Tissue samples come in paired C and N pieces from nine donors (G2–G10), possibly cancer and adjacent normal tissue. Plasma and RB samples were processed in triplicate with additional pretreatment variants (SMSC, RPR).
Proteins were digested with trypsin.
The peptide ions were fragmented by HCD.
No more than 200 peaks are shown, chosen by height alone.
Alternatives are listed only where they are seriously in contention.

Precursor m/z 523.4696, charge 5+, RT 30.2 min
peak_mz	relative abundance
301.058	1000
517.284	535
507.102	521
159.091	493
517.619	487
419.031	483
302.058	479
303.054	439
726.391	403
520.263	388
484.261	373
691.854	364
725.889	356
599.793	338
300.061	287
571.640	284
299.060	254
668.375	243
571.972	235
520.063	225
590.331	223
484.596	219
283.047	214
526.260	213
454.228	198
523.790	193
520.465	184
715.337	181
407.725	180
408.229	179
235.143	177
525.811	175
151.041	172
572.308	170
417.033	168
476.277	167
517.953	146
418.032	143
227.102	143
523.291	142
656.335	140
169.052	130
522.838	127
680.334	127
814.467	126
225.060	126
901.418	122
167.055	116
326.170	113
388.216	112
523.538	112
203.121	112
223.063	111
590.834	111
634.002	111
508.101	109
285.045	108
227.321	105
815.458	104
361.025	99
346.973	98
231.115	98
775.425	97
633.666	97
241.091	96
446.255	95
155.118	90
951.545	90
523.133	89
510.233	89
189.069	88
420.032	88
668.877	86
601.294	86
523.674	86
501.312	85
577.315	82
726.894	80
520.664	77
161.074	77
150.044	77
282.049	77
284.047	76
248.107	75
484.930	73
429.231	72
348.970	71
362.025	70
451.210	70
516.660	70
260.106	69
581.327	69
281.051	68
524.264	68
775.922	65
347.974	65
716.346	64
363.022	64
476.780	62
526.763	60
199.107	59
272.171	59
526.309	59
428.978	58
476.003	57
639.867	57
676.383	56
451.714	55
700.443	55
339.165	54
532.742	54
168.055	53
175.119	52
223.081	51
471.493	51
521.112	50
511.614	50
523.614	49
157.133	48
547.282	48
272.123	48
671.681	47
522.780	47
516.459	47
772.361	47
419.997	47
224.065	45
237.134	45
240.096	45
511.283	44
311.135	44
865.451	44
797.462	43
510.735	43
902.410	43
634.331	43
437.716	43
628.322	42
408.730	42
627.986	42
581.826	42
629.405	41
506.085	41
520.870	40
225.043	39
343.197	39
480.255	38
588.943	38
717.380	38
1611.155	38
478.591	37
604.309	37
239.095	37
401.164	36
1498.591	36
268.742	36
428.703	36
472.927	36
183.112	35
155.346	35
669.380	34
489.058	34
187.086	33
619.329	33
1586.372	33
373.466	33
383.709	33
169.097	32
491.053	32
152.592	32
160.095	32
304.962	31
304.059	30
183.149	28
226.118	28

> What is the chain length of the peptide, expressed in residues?
The peptide has 22 residues.

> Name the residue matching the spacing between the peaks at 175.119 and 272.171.
Spacing 97.052 -> proline (P), residue mass 97.053.

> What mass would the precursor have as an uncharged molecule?
2612.312 Da. Working: subtract the proton mass 1.00728 from the m/z, then multiply by 5.

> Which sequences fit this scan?
* PEVQFNWYVDGVEVHNAKTKPR (prob. 99%)

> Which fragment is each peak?
517.284 y14+++, 159.091 Imm-W, 517.619 y14+++ 13C, 726.391 y13++ 13C, 520.263 precursor-NH3^5 13C, 484.261 y13+++, 725.889 y13++, 571.640 y15+++, 668.375 y12++, 571.972 y15+++ 13C, 520.063 precursor-NH3^5, 590.331 y10++, 484.596 y13+++ 13C, 454.228 b4, 520.465 precursor-NH3^5 13C2, 715.337 b6, 525.811 y9++, 572.308 y15+++ 13C2, 476.277 y8++, 517.953 y14+++ 13C2, 227.102 b2, 901.418 b7, 326.170 b3, 590.834 y10++ 13C, 634.002 y16+++ 13C, 775.425 y14++, 633.666 y16+++, 951.545 y8, 668.877 y12++ 13C, 601.294 b5, 501.312 y4, 726.894 y13++ 13C2, 520.664 precursor-NH3^5 13C3, 484.930 y13+++ 13C2, 581.327 y10-H2O++, 775.922 y14++ 13C, 716.346 b6 13C, 476.780 y8++ 13C, 199.107 a2, 272.171 y2, 526.309 y9++ 13C, 639.867 y11++, 700.443 y6, 175.119 y1, 272.123 int. VDG, 671.681 y17+++, 797.462 y7-NH3, 634.331 y16+++ 13C2, 581.826 y10-H2O++ 13C, 629.405 y5, 717.380 y13-NH3++, 401.164 int. DGVE, 669.380 y12++ 13C2, 160.095 Imm-W 13C

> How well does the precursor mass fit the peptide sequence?
Error in ppm: -0.7 (calculated m/z 523.4700).